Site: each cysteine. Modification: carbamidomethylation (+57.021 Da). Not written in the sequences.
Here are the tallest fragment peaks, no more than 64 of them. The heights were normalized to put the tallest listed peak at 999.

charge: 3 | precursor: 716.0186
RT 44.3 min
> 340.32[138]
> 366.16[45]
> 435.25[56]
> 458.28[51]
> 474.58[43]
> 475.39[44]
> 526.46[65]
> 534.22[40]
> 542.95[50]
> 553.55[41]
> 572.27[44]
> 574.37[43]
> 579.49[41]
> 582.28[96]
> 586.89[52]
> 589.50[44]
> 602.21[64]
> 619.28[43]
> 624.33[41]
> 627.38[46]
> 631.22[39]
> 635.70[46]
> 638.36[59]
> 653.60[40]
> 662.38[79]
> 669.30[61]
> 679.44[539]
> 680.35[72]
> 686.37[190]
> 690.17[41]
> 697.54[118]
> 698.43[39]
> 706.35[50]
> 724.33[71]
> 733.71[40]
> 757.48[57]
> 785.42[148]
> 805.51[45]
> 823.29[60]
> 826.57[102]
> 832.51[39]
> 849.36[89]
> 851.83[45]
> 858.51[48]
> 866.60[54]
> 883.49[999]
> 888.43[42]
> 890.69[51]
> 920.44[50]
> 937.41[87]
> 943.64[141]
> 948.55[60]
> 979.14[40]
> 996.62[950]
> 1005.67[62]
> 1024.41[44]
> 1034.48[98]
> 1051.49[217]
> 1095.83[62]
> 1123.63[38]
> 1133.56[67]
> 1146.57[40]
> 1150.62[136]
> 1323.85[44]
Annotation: 582.28 -> y_4, 679.44 -> y_5 +P, 340.32 -> y_5^2, 826.57 -> y_6 +F, 883.49 -> y_7 +G, 996.62 -> y_8 +L, 1095.83 -> y_9 +V, 1323.85 -> y_11 +NN, 785.42 -> y_13^2 +M[Oxidation]V, 366.16 -> b_3 +SDY, 724.33 -> b_6 +PNM[Oxidation], 823.29 -> b_7 +V, 937.41 -> b_8 +N, 1051.49 -> b_9 +N, 526.46 -> b_9^2, 1150.62 -> b_10 +V, 706.35 -> b_6-H2O, 920.44 -> b_8-NH3, 1034.48 -> b_9-NH3, 680.35 -> y_5 isotope
Interpretation: SDYPNM[Oxidation]VNNVLGFPFLFR
Probability: 0.80
Other contenders: SDYPNM[Oxidation]VNNVLGFPFIFR 0.20
Leucine and isoleucine cannot be told apart here.

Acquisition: The sample: run type: fraction series; organism: Candidatus Nanohaloarchaeum antarcticus with Halorubrum lacusprofundi (enrichment co-culture); material: cells (whole cell protein extract); extract: SDS-PAGE gel slice, in-gel trypsin digest; fraction: gel slice 95-175 kDa. The protein sample was treated with trypsin for digestion. Spectra were acquired on Orbitrap Fusion Lumos. Fragments were measured at unit resolution, so match them within 0.5 m/z.